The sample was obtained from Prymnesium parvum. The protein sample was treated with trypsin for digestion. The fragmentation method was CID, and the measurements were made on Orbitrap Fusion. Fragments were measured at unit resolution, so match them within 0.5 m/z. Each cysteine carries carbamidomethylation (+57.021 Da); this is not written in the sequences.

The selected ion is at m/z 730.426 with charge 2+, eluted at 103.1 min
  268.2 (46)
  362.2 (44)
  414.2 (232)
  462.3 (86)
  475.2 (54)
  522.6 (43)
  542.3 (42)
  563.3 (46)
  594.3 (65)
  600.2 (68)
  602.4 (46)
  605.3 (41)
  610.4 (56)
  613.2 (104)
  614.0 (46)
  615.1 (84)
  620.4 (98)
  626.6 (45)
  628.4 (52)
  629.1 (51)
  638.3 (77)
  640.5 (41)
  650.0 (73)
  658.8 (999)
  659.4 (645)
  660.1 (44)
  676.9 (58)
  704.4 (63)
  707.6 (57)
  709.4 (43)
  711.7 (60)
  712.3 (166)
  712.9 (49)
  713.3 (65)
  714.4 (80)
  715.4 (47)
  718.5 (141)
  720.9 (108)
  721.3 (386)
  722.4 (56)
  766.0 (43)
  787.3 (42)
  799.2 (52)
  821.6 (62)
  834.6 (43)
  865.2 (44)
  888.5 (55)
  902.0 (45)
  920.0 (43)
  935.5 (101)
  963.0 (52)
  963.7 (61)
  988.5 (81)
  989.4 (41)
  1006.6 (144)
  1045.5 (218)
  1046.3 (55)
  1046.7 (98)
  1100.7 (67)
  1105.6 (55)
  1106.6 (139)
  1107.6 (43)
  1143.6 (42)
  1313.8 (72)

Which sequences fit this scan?
1) QLLVATLTGTPFAK (prob. 99%)

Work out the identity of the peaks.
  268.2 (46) ?
  362.2 (44) ?
  414.2 (232) ?
  462.3 (86) y4
  475.2 (54) ?
  522.6 (43) ?
  542.3 (42) ?
  563.3 (46) y5
  594.3 (65) ?
  600.2 (68) ?
  602.4 (46) y6-H2O
  605.3 (41) ?
  610.4 (56) ?
  613.2 (104) ?
  614.0 (46) ?
  615.1 (84) ?
  620.4 (98) y6
  626.6 (45) ?
  628.4 (52) ?
  629.1 (51) ?
  638.3 (77) ?
  640.5 (41) ?
  650.0 (73) ?
  658.8 (999) ?
  659.4 (645) ?
  660.1 (44) ?
  676.9 (58) ?
  704.4 (63) y7-NH3
  707.6 (57) ?
  709.4 (43) ?
  711.7 (60) ?
  712.3 (166) ?
  712.9 (49) ?
  713.3 (65) ?
  714.4 (80) ?
  715.4 (47) ?
  718.5 (141) ?
  720.9 (108) ?
  721.3 (386) y7
  722.4 (56) ?
  766.0 (43) ?
  787.3 (42) ?
  799.2 (52) ?
  821.6 (62) ?
  834.6 (43) y8
  865.2 (44) ?
  888.5 (55) ?
  902.0 (45) ?
  920.0 (43) ?
  935.5 (101) y9
  963.0 (52) ?
  963.7 (61) ?
  988.5 (81) y10-H2O
  989.4 (41) y10-H2O isotope
  1006.6 (144) y10
  1045.5 (218) ?
  1046.3 (55) ?
  1046.7 (98) ?
  1100.7 (67) ?
  1105.6 (55) y11
  1106.6 (139) ?
  1107.6 (43) ?
  1143.6 (42) ?
  1313.8 (72) ?

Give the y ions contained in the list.
y4, y5, y6, y7, y8, y9, y10 and y11.

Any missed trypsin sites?
Zero.

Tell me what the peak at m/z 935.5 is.
mz=935.5; ion=y9; description=the last 9 residues (TLTGTPFAK), charge 1+